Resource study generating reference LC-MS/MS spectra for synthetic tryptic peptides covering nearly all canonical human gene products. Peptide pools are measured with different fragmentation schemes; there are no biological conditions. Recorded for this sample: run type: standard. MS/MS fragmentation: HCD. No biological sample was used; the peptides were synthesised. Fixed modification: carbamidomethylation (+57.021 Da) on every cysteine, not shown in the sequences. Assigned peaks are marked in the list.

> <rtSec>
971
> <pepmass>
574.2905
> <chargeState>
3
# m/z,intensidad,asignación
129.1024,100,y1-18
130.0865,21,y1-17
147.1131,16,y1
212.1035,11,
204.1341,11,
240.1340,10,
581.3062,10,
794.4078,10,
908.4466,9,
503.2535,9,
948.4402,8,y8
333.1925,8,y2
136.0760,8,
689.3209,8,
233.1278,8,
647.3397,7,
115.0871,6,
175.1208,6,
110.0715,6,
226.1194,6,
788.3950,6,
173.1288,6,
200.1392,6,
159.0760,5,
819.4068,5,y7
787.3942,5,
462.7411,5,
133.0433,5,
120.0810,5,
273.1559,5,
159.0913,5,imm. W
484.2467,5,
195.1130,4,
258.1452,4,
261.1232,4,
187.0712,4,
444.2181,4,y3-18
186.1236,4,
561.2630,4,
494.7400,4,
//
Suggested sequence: NATSISAKEANATEWK
ID confidence: probable, 90%
Close rivals: n/a
Modifications: none; Molecular formula: C73H117N21O27; Theoretical neutral mass: 1719.8428 Da; Share of listed intensity explained: 45%; Bonds covered: 4 of 15; Order taken from the database: N1-K8, A10-E14